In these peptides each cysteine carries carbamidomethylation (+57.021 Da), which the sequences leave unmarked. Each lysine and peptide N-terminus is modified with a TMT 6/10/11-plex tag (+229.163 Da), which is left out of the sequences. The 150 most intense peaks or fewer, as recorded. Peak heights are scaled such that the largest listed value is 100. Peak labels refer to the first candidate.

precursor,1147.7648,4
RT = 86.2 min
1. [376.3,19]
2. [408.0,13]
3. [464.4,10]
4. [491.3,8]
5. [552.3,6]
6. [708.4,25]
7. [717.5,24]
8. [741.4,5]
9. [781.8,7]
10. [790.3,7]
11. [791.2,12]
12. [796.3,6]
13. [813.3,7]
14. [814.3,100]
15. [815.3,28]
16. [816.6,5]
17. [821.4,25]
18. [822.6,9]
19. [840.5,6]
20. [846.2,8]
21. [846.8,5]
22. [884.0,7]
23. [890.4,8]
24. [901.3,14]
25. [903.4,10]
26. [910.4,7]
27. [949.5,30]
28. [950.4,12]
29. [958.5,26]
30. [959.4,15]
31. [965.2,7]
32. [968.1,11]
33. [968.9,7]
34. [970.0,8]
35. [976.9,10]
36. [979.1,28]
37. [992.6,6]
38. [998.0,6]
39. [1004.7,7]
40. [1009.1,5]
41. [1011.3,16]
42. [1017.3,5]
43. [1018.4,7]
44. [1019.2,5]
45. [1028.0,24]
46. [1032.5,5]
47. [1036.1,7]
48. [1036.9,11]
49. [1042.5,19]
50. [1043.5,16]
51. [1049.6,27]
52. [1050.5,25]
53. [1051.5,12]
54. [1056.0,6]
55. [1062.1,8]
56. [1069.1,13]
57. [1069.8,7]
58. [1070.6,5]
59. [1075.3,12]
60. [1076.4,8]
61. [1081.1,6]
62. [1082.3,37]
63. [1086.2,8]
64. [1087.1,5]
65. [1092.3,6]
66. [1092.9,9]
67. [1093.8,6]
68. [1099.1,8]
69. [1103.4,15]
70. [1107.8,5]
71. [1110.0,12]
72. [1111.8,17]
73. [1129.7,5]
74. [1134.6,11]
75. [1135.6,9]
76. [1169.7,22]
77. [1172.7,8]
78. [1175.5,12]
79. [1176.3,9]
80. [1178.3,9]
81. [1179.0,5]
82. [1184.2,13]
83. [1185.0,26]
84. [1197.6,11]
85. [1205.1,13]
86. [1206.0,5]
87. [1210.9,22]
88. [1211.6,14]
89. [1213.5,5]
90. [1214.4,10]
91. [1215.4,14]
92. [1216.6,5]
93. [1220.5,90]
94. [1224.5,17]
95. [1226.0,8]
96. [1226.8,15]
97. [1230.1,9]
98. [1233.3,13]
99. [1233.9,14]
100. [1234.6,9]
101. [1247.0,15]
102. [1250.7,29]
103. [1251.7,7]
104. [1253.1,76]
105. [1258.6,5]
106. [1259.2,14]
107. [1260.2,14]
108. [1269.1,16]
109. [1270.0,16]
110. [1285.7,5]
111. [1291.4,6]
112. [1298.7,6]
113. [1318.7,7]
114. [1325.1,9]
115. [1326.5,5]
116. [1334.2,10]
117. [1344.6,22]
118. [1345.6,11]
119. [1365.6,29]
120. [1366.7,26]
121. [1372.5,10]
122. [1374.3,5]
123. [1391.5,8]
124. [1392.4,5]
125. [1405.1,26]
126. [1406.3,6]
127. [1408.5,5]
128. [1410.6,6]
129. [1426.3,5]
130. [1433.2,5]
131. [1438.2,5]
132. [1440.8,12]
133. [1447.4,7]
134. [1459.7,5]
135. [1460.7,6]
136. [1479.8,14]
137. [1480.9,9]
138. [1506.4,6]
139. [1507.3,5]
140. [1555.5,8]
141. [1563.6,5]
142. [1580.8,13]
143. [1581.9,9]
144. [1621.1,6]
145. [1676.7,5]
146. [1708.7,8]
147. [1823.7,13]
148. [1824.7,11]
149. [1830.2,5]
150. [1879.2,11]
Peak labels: y(1) = 376.3, b(2) = 464.4, y(2) = 491.3, b(4) = 708.4, y(4) = 717.5, y(5)-H2O = 796.3, y(5) = 814.3, y(5) 13C = 815.3, b(5) = 821.4, b(5) 13C = 822.6, y(6) = 901.3, y(15)-H3PO4++ = 910.4, b(6) = 949.5, b(6) 13C = 950.4, y(7) = 958.5, y(7) 13C = 959.4, y(16)-H3PO4++ = 979.1, y(16)++ = 1028.0, b(7)-H2O = 1032.5, y(28)+++ = 1075.3, b(28)+++ = 1082.3, y(19)++ = 1169.7, y(20)++ = 1205.1, y(9) = 1215.4, y(9) 13C = 1216.6, y(22)-H3PO4++ = 1220.5, y(21)++ = 1233.9, b(9) = 1250.7, b(9) 13C = 1251.7, y(22)++ = 1269.1, y(23)++ = 1318.7, y(10)-H2O = 1326.5, y(24)-H3PO4++ or b(36)-H3PO4+++ = 1334.2, y(10) = 1344.6, y(10) 13C = 1345.6, b(10) = 1365.6, b(10) 13C = 1366.7, y(25)-H3PO4++ = 1391.5, b(25)++ = 1433.2, y(25)++ = 1440.8, y(11) = 1459.7, b(11) = 1479.8, b(11) 13C = 1480.9, b(12) = 1580.8, b(12) 13C = 1581.9, b(13) = 1708.7, b(14) = 1823.7, b(14) 13C = 1824.7
Rank 1: FSPFLQTAEDNTQDEVAGAPADHHGPS(ph)DEEQGSPPEDK (prob. 95%)
Elemental formula: C187[13C]8H290N49[15N]2O75P | Mass error: -2.0 ppm | Backbone bonds with an ion: 26 of 37 | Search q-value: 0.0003 | From protein: Ras-responsive element-binding protein 1 (RREB1, Q92766) | Measured neutral mass: 4587.030 Da

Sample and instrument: Organism(s): Homo sapiens. Recorded for this sample: strain: HEK293T; material: cells; extract: phosphopeptide enrichment (Fe-NTA); fraction: 5. Digestion of the proteins employed trypsin. Acquired on Orbitrap Fusion Lumos with CID. Fragment tolerance: 0.5 m/z.